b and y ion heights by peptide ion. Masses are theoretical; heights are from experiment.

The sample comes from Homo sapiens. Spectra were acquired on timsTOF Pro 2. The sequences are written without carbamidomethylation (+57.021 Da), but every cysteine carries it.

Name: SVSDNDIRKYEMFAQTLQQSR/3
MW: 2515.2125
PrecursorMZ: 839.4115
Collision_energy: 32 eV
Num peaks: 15
518.268 582 y(4)+
589.794 951 b(10)++
618.237 534 b(6)+
631.352 514 y(5)+
719.835 679 b(12)++
731.321 640 b(7)+
732.400 727 y(6)+
793.369 650 b(13)++
860.458 679 y(7)+
931.496 252 y(8)+
943.441 999 b(16)++
949.999 427 y(15)++
1078.564 640 y(9)+
1165.563 582 y(19)++
1338.647 398 y(11)+

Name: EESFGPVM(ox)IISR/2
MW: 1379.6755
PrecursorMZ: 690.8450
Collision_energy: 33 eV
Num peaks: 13
262.151 521 y(2)+
346.124 461 b(3)+
375.235 418 y(3)+
488.319 871 y(4)+
493.193 188 b(4)+
635.354 956 y(5)+
647.267 512 b(6)+
734.423 418 y(6)+
746.336 452 b(7)+
831.476 999 y(7)+
888.497 256 y(8)+
1035.566 393 y(9)+
1122.598 683 y(10)+

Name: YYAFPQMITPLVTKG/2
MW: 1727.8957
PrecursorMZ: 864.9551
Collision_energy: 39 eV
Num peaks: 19
305.182 693 y(3)+
327.134 999 b(2)+
398.171 981 b(3)+
404.250 522 y(4)+
545.239 666 b(4)+
614.387 576 y(6)+
642.292 333 b(5)+
715.435 630 y(7)+
770.351 315 b(6)+
828.519 621 y(8)+
901.391 261 b(7)+
959.559 423 y(9)+
1014.475 549 b(8)+
1087.618 405 y(10)+
1115.523 396 b(9)+
1184.671 990 y(11)+
1325.660 234 b(11)+
1331.739 378 y(12)+
1402.776 225 y(13)+

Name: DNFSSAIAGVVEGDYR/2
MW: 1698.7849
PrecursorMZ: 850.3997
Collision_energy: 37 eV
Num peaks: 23
230.077 300 b(2)+
338.182 435 y(2)+
377.146 276 b(3)+
464.178 539 b(4)+
510.231 306 y(4)+
551.210 595 b(5)+
622.247 331 b(6)+
639.273 380 y(5)+
735.331 509 b(7)+
738.342 680 y(6)+
806.368 141 b(8)+
837.410 441 y(7)+
863.389 386 b(9)+
894.432 987 y(8)+
962.458 251 b(10)+
965.469 999 y(9)+
1061.526 165 b(11)+
1078.553 386 y(10)+
1149.590 270 y(11)+
1190.569 270 b(12)+
1236.622 374 y(12)+
1323.654 190 y(13)+
1470.722 362 y(14)+

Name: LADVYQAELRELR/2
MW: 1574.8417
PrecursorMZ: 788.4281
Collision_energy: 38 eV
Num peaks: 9
300.155 614 b(3)+
399.224 300 b(4)+
686.431 999 y(5)+
690.346 528 b(6)+
761.383 785 b(7)+
815.473 685 y(6)+
886.510 742 y(7)+
1014.569 143 y(8)+
1288.653 357 b(11)+

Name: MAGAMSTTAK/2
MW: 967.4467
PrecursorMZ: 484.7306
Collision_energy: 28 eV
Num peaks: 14
203.085 80 b(2)+
218.150 131 y(2)+
260.106 168 b(3)+
319.198 83 y(3)+
331.143 13 b(4)+
420.245 70 y(4)+
462.184 52 b(5)+
507.277 272 y(5)+
549.216 49 b(6)+
638.318 439 y(6)+
709.355 125 y(7)+
766.376 999 y(8)+
822.348 71 b(9)+
837.413 497 y(9)+

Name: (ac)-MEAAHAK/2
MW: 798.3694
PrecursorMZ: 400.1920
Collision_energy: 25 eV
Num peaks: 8
218.150 128 y(2)+
303.101 191 b(2)+
355.209 281 y(3)+
374.138 37 b(3)+
426.246 165 y(4)+
497.283 502 y(5)+
582.234 98 b(5)+
626.326 999 y(6)+

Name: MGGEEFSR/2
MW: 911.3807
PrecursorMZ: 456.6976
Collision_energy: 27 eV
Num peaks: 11
246.091 62 b(3)+
262.151 64 y(2)+
375.133 55 b(4)+
409.219 88 y(3)+
504.176 51 b(5)+
538.262 250 y(4)+
651.244 25 b(6)+
667.305 131 y(5)+
724.326 393 y(6)+
738.276 40 b(7)+
781.348 999 y(7)+